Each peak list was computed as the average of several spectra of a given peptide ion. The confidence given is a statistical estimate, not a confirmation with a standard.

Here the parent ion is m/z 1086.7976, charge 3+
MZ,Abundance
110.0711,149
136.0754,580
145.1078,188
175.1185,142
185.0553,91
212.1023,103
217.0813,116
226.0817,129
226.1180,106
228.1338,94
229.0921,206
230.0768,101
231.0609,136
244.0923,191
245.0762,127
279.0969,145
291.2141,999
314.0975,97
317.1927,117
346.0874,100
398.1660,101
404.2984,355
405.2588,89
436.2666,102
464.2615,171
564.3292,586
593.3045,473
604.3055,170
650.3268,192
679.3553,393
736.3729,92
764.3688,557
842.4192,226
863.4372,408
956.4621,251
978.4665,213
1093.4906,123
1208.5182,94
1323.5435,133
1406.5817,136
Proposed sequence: [+144.1021]-ATFEGNVDDDDTVYDENEENYDC[+57.0215]LK[+144.1021] (99%)
Backbone bonds with an ion: 16 of 24 | Order taken from the database: A1-T2, T12-E19
Assignments: y1 at 291.2141, y2 at 404.2984, y3 at 564.3292, y4 at 679.3553, y5 at 842.4192, y6 at 956.4621, b2 at 317.1927, b3 at 464.2615, b4 at 593.3045, b5 at 650.3268, b6 at 764.3688, b7 at 863.4372, b8 at 978.4665, b9 at 1093.4906, b10 at 1208.5182, b11 at 1323.5435, b12-H2O at 1406.5817, a3 at 436.2666, a6 at 736.3729, internal-DT at 217.0813, internal-EN-H2O at 226.0817, internal-DD at 231.0609, internal-EN at 244.0923, internal-DE at 245.0762, internal-YD at 279.0969, internal-DDD at 346.0874, imm(Y) at 136.0754, tag ion at 145.1078

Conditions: Source organism: Plasmodium falciparum. Spectra were acquired by HCD fragmentation.